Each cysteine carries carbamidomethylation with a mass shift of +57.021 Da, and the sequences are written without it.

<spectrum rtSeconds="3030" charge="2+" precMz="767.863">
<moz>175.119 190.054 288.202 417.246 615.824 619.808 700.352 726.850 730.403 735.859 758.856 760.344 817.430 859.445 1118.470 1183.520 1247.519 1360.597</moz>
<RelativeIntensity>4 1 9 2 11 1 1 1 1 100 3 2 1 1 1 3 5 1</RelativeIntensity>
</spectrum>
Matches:
- [+42.0106]-M[+15.9949]DSQRELAEELR, 0.99
Modified residues: acetylation on the N-terminus and oxidation on M1 | Formula: C61H103N19O25S | Calculated mass: 1533.7093 Da | Intensity explained: 96% | Bonds covered: 7 of 11 | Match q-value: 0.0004 | Source protein: Kelch-like protein 41 (Klhl41, A2AUC9) | Observed mass: 1533.711 Da | Residues the ladder does not order: S3-R5, L7-E9
Identified fragments:
175.119	y1
190.054	b1
288.202	y2
417.246	y3
615.824	y10^2
730.403	y6
735.859	precursor-CH4SO^2
758.856	precursor-H2O^2
859.445	y7
1118.470	b9
1183.520	b10-CH4SO
1247.519	b10
1360.597	b11

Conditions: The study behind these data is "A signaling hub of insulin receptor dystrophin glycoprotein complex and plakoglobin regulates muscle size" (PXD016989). The sample was prepared from Mus musculus. Sample conditions: extract: anion exchange (Resource Q) protein complex fraction, SDS-PAGE lane in-gel digest. Protease used: trypsin. Mass spectrometer Q Exactive, fragmentation HCD.